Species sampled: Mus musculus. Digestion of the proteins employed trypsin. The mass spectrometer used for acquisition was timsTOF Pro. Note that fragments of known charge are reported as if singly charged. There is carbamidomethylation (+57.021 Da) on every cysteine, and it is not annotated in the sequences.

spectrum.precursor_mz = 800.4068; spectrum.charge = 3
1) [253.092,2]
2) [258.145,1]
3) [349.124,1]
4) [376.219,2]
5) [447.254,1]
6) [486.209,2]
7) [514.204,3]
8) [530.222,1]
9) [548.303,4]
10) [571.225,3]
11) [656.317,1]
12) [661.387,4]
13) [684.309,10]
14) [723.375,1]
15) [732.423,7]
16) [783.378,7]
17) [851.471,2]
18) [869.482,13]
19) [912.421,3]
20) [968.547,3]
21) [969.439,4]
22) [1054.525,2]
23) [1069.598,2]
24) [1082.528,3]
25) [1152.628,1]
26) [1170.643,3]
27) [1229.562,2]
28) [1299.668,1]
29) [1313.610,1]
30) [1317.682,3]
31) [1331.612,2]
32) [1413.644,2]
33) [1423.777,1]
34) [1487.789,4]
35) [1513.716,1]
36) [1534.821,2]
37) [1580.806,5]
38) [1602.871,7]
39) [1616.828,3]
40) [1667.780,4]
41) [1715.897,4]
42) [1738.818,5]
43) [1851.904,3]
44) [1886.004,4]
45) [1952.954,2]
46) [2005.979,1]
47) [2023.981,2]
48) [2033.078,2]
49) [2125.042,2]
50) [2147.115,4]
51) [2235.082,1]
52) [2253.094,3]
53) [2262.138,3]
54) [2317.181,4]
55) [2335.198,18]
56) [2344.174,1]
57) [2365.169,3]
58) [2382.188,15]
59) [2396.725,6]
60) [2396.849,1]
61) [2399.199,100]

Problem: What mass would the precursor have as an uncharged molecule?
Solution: 2398.199 Da, the result of (m/z minus 1.00728) times 3.

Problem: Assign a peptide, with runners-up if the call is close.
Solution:
1. HDNFGIVEGLM[Oxidation]TTVHAITATQK (firm)

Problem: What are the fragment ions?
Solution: 253.09 = b2, 258.15 = y2-NH3, 349.12 = b3-H2O, 376.22 = y3, 447.25 = y4, 486.21 = a4, 514.20 = b4, 548.30 = y5, 571.23 = b5, 656.32 = a6, 661.39 = y6, 684.31 = b6, 732.42 = y7, 783.38 = b7, 851.47 = y8-H2O, 869.48 = y8, 912.42 = b8, 968.55 = y9, 969.44 = b9, 1054.53 = a10, 1069.60 = y10, 1082.53 = b10, 1152.63 = y11-H2O, 1170.64 = y11, 1229.56 = b11, 1299.67 = y12-H2O, 1317.68 = y12, 1413.64 = b13-H2O, 1487.79 = y14, 1616.83 = y15, 1667.78 = b15, 1715.90 = y16, 1738.82 = b16, 1851.90 = b17, 1886.00 = y18, 1952.95 = b18, 2005.98 = b19-H2O, 2023.98 = b19, 2033.08 = y19, 2125.04 = b20, 2147.12 = y20, 2235.08 = b21-H2O, 2253.09 = b21, 2262.14 = y21, 2399.20 = precursor

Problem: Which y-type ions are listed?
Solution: y3, y4, y5, y6, y7, y8, y9, y10, y11, y12, y14, y15, y16, y18, y19, y20 and y21.

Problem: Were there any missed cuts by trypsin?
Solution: None were missed.